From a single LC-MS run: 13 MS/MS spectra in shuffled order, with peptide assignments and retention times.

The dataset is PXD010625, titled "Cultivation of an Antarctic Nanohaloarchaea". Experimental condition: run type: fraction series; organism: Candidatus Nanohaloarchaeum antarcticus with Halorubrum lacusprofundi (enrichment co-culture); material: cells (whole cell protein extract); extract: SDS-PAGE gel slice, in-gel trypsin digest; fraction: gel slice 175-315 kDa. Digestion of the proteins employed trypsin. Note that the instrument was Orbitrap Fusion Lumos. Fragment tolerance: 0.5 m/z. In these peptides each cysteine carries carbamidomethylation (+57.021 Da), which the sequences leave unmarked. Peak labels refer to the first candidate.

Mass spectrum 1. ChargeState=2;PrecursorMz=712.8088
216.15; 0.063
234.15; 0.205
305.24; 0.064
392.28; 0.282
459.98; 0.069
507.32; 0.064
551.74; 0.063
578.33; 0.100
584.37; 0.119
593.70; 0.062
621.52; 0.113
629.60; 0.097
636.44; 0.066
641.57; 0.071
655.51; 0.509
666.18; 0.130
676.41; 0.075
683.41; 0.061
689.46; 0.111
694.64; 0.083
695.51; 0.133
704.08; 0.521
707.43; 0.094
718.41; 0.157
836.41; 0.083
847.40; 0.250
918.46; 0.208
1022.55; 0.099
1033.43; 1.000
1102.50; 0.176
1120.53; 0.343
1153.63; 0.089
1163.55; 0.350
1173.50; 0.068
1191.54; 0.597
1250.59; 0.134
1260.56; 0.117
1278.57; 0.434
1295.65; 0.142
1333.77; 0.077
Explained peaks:
ion	m/z
y2	234.15
y3	305.24
y4	392.28
y5	507.32
y6	578.33
y7	707.43
y8	836.41
y9	1022.55
y10	1153.63
y11++	655.51
b5	718.41
b6	847.40
b7	918.46
b7++	459.98
b8	1033.43
b9	1120.53
b10	1191.54
b11	1278.57
y2-H2O	216.15
y7-H2O	689.46
b9-H2O	1102.50
b9-H2O++	551.74
b10-H2O	1173.50
b11-H2O	1260.56
a10	1163.55
a11	1250.59
precursor-H2O++	704.08
Proposed peptides:
#1 DRMWEEADSASK: 99%
Retention time: 25.2 min

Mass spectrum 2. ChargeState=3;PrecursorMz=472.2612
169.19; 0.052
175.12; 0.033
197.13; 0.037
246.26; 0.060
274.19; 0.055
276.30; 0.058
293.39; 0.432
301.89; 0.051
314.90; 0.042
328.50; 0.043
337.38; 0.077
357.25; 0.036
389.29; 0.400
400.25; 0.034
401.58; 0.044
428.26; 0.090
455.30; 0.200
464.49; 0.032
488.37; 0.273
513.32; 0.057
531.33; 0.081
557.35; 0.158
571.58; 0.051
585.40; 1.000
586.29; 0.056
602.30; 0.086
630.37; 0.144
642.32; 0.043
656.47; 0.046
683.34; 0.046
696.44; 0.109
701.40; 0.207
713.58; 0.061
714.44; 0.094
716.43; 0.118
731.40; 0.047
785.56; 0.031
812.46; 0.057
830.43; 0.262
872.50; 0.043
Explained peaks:
ion	m/z
y1	175.12
y2	276.30
y3	389.29
y4	488.37
y5	585.40
y5++	293.39
y6	714.44
y7	785.56
y10++	571.58
b2	274.19
b4	531.33
b5	630.37
b6	701.40
b7	830.43
b8++	464.49
y6-H2O	696.44
b4-H2O	513.32
b6-H2O	683.34
b7-H2O	812.46
b8-H2O++	455.30
a5	602.30
y5 M+1	586.29
Proposed peptides:
#1 SWKEVAEPVLTR: 99%
Retention time: 29.7 min

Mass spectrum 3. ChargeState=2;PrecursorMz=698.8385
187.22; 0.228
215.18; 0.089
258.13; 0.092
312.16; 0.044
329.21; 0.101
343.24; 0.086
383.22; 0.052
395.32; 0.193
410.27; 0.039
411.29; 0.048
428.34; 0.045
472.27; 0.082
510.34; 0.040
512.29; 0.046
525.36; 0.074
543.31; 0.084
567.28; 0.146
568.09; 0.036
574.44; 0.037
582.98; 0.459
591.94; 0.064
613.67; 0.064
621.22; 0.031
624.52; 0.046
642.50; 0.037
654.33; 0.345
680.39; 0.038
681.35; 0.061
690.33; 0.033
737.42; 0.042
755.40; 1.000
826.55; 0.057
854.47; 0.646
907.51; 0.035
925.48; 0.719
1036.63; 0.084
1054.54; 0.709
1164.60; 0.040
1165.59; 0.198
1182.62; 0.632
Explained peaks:
ion	m/z
y3	395.32
y4	510.34
y5	567.28
y6	654.33
y7	755.40
y8	854.47
y9	925.48
y10	1054.54
y11	1182.62
y11++	591.94
b2	215.18
b3	343.24
b4	472.27
b5	543.31
b6	642.50
b11	1165.59
y7-H2O	737.42
y9-H2O	907.51
y11-H2O	1164.60
y11-H2O++	582.98
b5-H2O	525.36
b6-H2O	624.52
a2	187.22
y5 M+1	568.09
Proposed peptides:
#1 TIQEAVTSGDYGR: 99%
Retention time: 26.8 min

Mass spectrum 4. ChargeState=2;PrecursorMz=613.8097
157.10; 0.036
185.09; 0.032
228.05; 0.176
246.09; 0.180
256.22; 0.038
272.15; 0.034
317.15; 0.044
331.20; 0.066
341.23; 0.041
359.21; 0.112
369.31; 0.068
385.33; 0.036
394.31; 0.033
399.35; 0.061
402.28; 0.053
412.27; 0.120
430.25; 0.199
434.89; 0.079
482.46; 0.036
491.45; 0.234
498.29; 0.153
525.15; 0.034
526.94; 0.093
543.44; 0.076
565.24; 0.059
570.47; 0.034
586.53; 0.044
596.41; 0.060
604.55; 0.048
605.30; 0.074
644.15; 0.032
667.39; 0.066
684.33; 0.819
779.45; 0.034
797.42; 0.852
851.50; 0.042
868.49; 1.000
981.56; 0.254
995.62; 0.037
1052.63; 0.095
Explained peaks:
ion	m/z
y3	369.31
y4	498.29
y6	684.33
y7	797.42
y7++	399.35
y8	868.49
y8++	434.89
y9	981.56
y9++	491.45
y10	1052.63
y11++	570.47
b3	246.09
b4	359.21
b5	430.25
b6	543.44
b10	995.62
y6-NH3	667.39
y7-H2O	779.45
y8-NH3	851.50
b2-H2O	157.10
b3-H2O	228.05
b4-H2O	341.23
b5-H2O	412.27
b7-H2O	596.41
a4	331.20
a5	402.28
y10++ or b11++	526.94
Proposed peptides:
#1 SSALAIADEHGR: 99%
Retention time: 24.9 min

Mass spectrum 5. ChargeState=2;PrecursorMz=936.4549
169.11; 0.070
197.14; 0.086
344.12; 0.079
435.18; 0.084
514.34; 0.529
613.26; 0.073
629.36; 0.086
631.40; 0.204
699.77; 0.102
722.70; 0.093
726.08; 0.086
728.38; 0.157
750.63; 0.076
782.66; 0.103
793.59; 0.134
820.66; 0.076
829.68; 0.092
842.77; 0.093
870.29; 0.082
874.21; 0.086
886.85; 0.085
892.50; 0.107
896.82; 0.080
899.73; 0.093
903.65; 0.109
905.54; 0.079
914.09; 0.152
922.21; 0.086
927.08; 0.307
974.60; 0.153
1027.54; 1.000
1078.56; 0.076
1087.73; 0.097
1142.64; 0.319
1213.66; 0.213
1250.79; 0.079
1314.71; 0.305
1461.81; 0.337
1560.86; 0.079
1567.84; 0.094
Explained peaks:
ion	m/z
y4	514.34
y5	629.36
y6	728.38
y9	1027.54
y10	1142.64
y11	1213.66
y12	1314.71
y13	1461.81
y14	1560.86
y15++	829.68
y15-H2O++	820.66
b2-H2O	197.14
a6	631.40
precursor-H2O++	927.08
Proposed peptides:
#1 DVPVFTADPSDVDPLER: 99%
Retention time: 36.5 min

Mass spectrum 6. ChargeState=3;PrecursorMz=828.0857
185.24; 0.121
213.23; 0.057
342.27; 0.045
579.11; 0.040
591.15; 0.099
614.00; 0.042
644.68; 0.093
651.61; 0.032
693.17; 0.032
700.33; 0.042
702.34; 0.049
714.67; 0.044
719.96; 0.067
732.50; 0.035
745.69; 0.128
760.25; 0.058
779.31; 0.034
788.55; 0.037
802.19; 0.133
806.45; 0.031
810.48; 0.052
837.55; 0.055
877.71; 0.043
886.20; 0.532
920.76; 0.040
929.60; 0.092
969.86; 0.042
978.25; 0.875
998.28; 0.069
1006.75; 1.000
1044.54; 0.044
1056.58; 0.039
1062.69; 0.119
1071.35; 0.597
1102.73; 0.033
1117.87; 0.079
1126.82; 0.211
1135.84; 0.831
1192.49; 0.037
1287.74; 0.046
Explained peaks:
ion	m/z
y11	1287.74
y11++	644.68
y13++	745.69
y14++	802.19
y15++	837.55
y16++	886.20
y16+++	591.15
y17++	929.60
y18++	978.25
y19++	1006.75
y20++	1071.35
y20+++	714.67
y21++	1135.84
y22++	1192.49
b2	213.23
b3	342.27
y21-H2O++	1126.82
b15-H2O++	788.55
a2	185.24
Proposed peptides:
#1 VIEEGPSPALSDELREQIGESAR: 99%
Retention time: 33.3 min

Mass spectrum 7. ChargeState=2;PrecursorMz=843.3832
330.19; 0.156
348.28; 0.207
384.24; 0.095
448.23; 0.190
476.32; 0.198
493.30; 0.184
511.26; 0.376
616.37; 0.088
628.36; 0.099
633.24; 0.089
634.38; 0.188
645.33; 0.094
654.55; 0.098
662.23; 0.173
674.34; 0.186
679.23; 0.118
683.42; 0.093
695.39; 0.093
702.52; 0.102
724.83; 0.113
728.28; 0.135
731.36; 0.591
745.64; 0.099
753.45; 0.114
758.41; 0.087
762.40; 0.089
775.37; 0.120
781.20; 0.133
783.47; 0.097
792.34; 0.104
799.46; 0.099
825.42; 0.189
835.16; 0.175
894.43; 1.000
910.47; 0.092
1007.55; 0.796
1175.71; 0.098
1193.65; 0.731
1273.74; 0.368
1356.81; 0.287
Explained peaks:
ion	m/z
y4	348.28
y5	511.26
y6	674.34
y7	731.36
y8	894.43
y9	1007.55
y10	1193.65
y11	1356.81
b4	330.19
b6	679.23
b7	792.34
y13-H2O++	762.40
b5-NH3	476.32
b6-NH3	662.23
b7-NH3	775.37
b5 or y5-H2O	493.30
Proposed peptides:
#1 SGANYWLYGYYGSGK: 99%
Retention time: 34.9 min

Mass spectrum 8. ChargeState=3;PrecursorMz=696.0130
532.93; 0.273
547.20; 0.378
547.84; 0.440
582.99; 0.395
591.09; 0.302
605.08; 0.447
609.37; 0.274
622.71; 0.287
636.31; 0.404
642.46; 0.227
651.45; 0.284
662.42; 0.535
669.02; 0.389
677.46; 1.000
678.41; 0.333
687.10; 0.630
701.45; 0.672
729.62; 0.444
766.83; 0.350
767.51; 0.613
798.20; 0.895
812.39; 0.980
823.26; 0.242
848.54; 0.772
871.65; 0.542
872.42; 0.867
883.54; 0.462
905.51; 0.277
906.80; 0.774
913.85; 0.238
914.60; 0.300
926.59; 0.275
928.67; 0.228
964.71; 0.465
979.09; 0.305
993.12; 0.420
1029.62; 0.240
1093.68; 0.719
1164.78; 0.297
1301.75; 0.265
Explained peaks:
ion	m/z
y7	905.51
y11	1301.75
y11++	651.45
y12++	729.62
y13++	798.20
y14++	871.65
y15++	906.80
y15+++	605.08
y16++	964.71
y17++	993.12
y17+++	662.42
b13++	701.45
b14++	766.83
b16++	913.85
y11-H2O++	642.46
b10-H2O++	532.93
y6 or b15++	848.54
Proposed peptides:
#1 TGDAFHRPVTVGYMYMLK: 99%
Retention time: 33.3 min

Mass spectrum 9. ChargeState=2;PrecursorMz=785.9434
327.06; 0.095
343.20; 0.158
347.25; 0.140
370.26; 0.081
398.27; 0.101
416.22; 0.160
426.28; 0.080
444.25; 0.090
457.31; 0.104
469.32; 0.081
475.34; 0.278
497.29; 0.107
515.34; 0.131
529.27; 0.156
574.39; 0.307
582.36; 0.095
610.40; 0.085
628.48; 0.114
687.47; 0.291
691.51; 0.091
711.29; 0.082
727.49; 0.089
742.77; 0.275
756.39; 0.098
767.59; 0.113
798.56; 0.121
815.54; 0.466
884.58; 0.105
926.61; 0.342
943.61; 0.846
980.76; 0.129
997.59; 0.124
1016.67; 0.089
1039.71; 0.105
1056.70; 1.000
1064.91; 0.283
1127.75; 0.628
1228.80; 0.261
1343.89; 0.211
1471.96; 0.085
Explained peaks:
ion	m/z
y3	347.25
y4	475.34
y5	574.39
y6	687.47
y7	815.54
y8	943.61
y9	1056.70
y10	1127.75
y11	1228.80
y12	1343.89
y14	1471.96
b4	343.20
b5	444.25
b6	515.34
b7	628.48
b8	756.39
b9	884.58
b10	997.59
y4-H2O	457.31
y7-NH3	798.56
y8-NH3	926.61
y9-NH3	1039.71
y14-H2O++	727.49
b5-H2O	426.28
b6-H2O	497.29
b7-H2O	610.40
a5	416.22
Proposed peptides:
#1 VGADTALQQIVQTVK: 99%
Retention time: 37.1 min

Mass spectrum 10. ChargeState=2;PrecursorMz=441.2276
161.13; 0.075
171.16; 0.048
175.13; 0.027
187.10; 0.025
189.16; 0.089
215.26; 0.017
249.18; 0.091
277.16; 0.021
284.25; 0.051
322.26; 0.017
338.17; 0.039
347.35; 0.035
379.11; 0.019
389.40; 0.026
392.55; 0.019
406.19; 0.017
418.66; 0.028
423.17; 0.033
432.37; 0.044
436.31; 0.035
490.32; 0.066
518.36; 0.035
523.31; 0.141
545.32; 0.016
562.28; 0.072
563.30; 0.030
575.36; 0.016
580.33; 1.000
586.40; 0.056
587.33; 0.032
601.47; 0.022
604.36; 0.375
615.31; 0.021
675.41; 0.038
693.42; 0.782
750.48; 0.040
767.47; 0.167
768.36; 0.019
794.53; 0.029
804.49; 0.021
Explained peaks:
ion	m/z
y1	175.13
y2	322.26
y3	436.31
y4	523.31
y5	580.33
y6	693.42
y6++	347.35
y7	794.53
b2	189.16
y5-H2O	562.28
y6-H2O	675.41
b2-H2O	171.16
b3-H2O	284.25
a2	161.13
precursor-H2O++	432.37
Proposed peptides:
#1 STLGSNFR: 99%
Retention time: 25.4 min

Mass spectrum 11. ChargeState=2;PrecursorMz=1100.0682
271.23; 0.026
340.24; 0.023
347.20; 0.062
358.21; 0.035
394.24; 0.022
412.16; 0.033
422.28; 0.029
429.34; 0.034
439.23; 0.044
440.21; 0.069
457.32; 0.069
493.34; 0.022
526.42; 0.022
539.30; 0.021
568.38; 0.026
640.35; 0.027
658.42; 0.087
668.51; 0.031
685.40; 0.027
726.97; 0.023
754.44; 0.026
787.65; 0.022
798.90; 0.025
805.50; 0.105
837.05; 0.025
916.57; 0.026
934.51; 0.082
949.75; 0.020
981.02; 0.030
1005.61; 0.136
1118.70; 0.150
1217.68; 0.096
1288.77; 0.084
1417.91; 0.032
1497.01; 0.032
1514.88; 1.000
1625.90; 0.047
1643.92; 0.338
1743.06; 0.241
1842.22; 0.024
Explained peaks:
ion	m/z
y3	347.20
y6	658.42
y7	805.50
y8	934.51
y9	1005.61
y10	1118.70
y11	1217.68
y12	1288.77
y13	1417.91
y14	1514.88
y15	1643.92
y16	1743.06
b4	358.21
b5	457.32
b7	685.40
y6-H2O	640.35
y8-H2O	916.57
y15-H2O	1625.90
b4-H2O	340.24
b5-H2O	439.23
b5-NH3	440.21
b6-NH3	539.30
b7-NH3	668.51
a5	429.34
a8	754.44
Proposed peptides:
#1 SVGNVVEPEAVLAEFPVDATR: 99%
Retention time: 39.9 min

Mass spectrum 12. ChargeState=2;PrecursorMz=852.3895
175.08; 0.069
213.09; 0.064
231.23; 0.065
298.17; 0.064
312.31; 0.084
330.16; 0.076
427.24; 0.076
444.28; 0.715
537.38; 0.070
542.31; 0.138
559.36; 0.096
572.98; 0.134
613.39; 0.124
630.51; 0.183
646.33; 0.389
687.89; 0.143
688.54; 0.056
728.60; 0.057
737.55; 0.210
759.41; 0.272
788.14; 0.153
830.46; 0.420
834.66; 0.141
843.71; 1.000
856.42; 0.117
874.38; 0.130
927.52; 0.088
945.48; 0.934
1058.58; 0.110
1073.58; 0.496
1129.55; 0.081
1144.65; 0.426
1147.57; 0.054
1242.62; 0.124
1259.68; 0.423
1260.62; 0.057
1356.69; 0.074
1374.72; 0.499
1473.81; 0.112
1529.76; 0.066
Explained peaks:
ion	m/z
y1	175.08
y4	444.28
y5	559.36
y6	646.33
y8	830.46
y9	945.48
y10	1073.58
y10++	537.38
y11	1144.65
y11++	572.98
y12	1259.68
y12++	630.51
y13	1374.72
y13++	687.89
y14	1473.81
y14++	737.55
y15++	788.14
b2	231.23
b3	330.16
b8	874.38
b10	1058.58
b12	1260.62
b15	1529.76
y13-H2O	1356.69
y14-H2O++	728.60
b2-H2O	213.09
b3-H2O	312.31
b6-H2O	613.39
b8-H2O	856.42
b5-H2O or y5-NH3	542.31
b7 or y7	759.41
y9-H2O or b9-H2O	927.52
b12-H2O or y12-NH3	1242.62
precursor-H2O++	843.71
Proposed peptides:
#1 ETVDDAKDAISDGPDR: 99%
Retention time: 25.2 min

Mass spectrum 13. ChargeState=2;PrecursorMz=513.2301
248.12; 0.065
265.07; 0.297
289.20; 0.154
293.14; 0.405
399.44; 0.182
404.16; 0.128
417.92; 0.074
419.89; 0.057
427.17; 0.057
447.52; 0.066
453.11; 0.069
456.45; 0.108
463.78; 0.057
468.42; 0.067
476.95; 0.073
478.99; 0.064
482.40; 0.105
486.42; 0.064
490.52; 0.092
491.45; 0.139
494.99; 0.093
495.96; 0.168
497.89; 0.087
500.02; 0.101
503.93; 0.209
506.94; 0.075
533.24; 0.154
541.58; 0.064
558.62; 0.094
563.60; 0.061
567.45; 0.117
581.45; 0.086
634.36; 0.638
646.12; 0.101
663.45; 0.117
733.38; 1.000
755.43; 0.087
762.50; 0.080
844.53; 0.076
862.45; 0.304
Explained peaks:
ion	m/z
y2	289.20
y3	404.16
y4	533.24
y5	634.36
y6	733.38
y7	862.45
b2	293.14
y7-H2O	844.53
a2	265.07
Proposed peptides:
#1 YEVTEDNR: 99%
Retention time: 21.7 min